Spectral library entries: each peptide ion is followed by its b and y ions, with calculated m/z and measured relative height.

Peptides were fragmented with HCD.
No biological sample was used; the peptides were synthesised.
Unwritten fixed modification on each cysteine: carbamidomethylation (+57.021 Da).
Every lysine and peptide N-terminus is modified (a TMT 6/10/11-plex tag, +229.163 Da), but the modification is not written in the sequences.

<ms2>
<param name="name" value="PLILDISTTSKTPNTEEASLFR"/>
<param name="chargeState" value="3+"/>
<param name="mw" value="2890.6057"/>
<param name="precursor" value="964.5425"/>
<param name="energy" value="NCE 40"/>
<mass_to_charge>175.119 322.187 327.223 435.271 440.307 522.303 553.391 593.341 666.475 722.383 781.502 811.441 814.505 851.426 854.957 865.029 894.586 905.481 952.473 956.005 970.577 981.618 999.521 1056.063 1066.516 1113.576 1150.144 1163.569 1170.118 1185.662 1226.660 1264.617 1283.202 1708.907</mass_to_charge>
<rel_int>40.0 7.0 5.0 4.0 82.0 6.0 68.0 32.0 22.0 21.0 100.0 3.0 19.0 6.0 7.0 15.0 16.0 9.0 9.0 7.0 6.0 10.0 10.0 20.0 7.0 9.0 8.0 74.0 11.0 4.0 11.0 25.0 3.0 4.0</rel_int>
<ann>"y1" "y2" "b1" "y3" "b2" "y4" "b3" "y5" "b4" "y6" "b5" "y12 2+" "b11 2+" "y7" "y13 2+" "b12 2+" "b6" "y14 2+" "y8" "y15 2+" "b14 2+" "b7" "y16 2+" "y17 2+" "y9" "y18 2+" "b17 2+" "y10" "y19 2+" "b18 2+" "y20 2+" "y11" "y21 2+" "y13"</ann>
</ms2>

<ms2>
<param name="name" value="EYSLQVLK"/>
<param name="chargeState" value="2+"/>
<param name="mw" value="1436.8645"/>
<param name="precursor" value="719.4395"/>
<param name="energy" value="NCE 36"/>
<mass_to_charge>359.213 376.276 489.360 522.276 588.428 609.308 716.487 722.392 829.571 850.451 916.603 949.519 1062.603 1079.666</mass_to_charge>
<rel_int>83.0 93.0 88.0 49.0 52.0 61.0 47.0 44.0 34.0 100.0 43.0 80.0 46.0 47.0</rel_int>
<ann>"b1" "y1" "y2" "b2" "y3" "b3" "y4" "b4" "y5" "b5" "y6" "b6" "b7" "y7"</ann>
</ms2>

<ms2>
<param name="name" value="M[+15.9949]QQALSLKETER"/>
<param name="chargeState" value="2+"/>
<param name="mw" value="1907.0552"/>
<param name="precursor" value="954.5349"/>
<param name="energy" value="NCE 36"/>
<mass_to_charge>175.119 304.162 377.206 405.209 505.264 534.252 602.859 633.323 638.377 702.406 704.360 752.434 766.436 802.958 817.444 867.479 891.510 1004.594 1091.626 1204.710 1275.747 1403.806 1531.864 1733.951</mass_to_charge>
<rel_int>100.0 17.0 29.0 51.0 10.0 19.0 5.0 13.0 9.0 9.0 9.0 4.0 20.0 4.0 7.0 9.0 33.0 26.0 62.0 46.0 54.0 29.0 44.0 5.0</rel_int>
<ann>"y1" "y2" "b1" "y3" "b2" "y4" "y8 2+" "b3" "y9 2+" "y10 2+" "b4" "b9 2+" "y11 2+" "b10 2+" "b5" "b11 2+" "y5" "y6" "y7" "y8" "y9" "y10" "y11" "b11"</ann>
</ms2>

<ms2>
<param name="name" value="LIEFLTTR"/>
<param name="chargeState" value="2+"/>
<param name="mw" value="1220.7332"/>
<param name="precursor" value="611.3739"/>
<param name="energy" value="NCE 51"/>
<mass_to_charge>175.119 276.167 343.254 377.214 456.338 490.298 585.381 637.367 732.449 766.409 845.533 879.493</mass_to_charge>
<rel_int>59.0 11.0 80.0 6.0 49.0 5.0 100.0 12.0 19.0 3.0 2.0 3.0</rel_int>
<ann>"y1" "y2" "b1" "y3" "b2" "y4" "b3" "y5" "b4" "y6" "b5" "y7"</ann>
</ms2>

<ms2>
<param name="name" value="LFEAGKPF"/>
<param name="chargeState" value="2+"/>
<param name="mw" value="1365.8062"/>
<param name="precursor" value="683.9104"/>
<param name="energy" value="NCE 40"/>
<mass_to_charge>166.086 263.139 343.254 490.323 552.845 601.371 619.365 677.418 690.402 747.424 748.456 877.498 1024.567</mass_to_charge>
<rel_int>18.0 26.0 100.0 41.0 39.0 7.0 81.0 24.0 33.0 30.0 35.0 11.0 18.0</rel_int>
<ann>"y1" "y2" "b1" "b2" "b6 2+" "b7 2+" "b3" "y4" "b4" "b5" "y5" "y6" "y7"</ann>
</ms2>

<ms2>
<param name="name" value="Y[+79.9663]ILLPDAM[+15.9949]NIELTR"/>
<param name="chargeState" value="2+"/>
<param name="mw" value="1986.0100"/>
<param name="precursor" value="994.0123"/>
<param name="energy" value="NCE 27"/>
<mass_to_charge>175.119 276.167 389.251 473.200 518.293 586.284 631.377 699.368 745.420 812.452 892.456 963.493 1024.532 1078.520 1095.569 1175.573 1288.657 1401.741 1469.731 1514.825 1598.774</mass_to_charge>
<rel_int>9.0 4.0 8.0 16.0 6.0 17.0 2.0 31.0 4.0 100.0 2.0 41.0 41.0 2.0 2.0 59.0 10.0 7.0 3.0 5.0 4.0</rel_int>
<ann>"y1" "y2" "y3" "b1" "y4" "b2" "y5" "b3" "y6" "b4" "y7" "y8" "b6" "y9" "b7" "y10" "y11" "y12" "b10" "y13" "b11"</ann>
</ms2>

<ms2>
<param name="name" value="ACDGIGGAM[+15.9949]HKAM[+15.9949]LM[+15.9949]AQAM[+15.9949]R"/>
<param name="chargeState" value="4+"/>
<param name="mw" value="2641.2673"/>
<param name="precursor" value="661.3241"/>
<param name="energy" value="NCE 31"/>
<mass_to_charge>175.119 521.250 522.270 524.939 548.618 576.265 592.287 597.630 608.276 632.975 633.286 635.325 684.336 708.015 714.372 739.323 746.370 782.902 803.392 852.407 856.419 860.413 931.451 948.959 1070.479 1078.486</mass_to_charge>
<rel_int>15.4 7.7 7.7 46.1 30.8 46.1 15.4 30.8 15.4 23.1 100.0 15.4 15.4 7.7 23.1 7.7 38.5 23.1 23.1 7.7 15.4 23.1 30.8 23.1 15.4 7.7</rel_int>
<ann>"y1" "y4" "y11 3+" "b11 3+" "b12 3+" "b3" "y5" "b13 3+" "b10 2+" "y15 3+" "b4" "b14 3+" "b15 3+" "b16 3+" "y10 2+" "y6" "b5" "y11 2+" "b6" "y7" "y12 2+" "b7" "b8" "y15 2+" "y9" "b9"</ann>
</ms2>